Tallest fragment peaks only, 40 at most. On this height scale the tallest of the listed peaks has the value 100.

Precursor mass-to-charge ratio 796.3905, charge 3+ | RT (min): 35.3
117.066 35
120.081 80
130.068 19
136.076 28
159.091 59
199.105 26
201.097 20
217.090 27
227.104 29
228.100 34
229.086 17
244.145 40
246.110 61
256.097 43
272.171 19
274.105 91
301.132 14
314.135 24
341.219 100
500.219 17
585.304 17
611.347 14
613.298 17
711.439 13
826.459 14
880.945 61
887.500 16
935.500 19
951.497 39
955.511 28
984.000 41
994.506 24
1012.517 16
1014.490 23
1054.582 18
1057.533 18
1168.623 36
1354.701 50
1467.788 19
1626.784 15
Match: (cam)-SEFPESWLWNVEDLKEPPK [0.55] or SE(cam)FPESWLWNVEDLKEPPK [0.15]
The site of the modification is ambiguous.
Precursor neutral mass: 2386.150 Da
Matched peaks (top candidate):
- 341.219: y3
- 711.439: y6
- 955.511: y8
- 1054.582: y9
- 1168.623: y10
- 1354.701: y11
- 1467.788: y12
- 984.000: y16(2+)
- 1057.533: y17(2+)
- 274.105: b2
- 500.219: b4-18
- 117.066: a1
- 246.110: a2
- 227.104: int PE
- 301.132: int WN
- 314.135: int PES
- 613.298: int PESWL
- 120.081: immonium F
- 159.091: immonium W

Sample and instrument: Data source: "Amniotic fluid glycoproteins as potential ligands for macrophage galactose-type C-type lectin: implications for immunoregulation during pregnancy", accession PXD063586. The sample was prepared from Homo sapiens. The study tests whether human amniotic fluid glycoproteins bind the macrophage galactose-type C-type lectin (MGL, CLEC10A), a possible immunoregulatory route during pregnancy. Amniotic fluid proteins were isolated by MGL pull-down and by the GalNAc-binding lectins WFL and VVL, and identified by LC-MS/MS. MGL-isolated proteins were also separated by gel into fractions. Experimental condition: material: amniotic fluid. enzyme=trypsin. For these measurements the instrument was Orbitrap Exploris 480.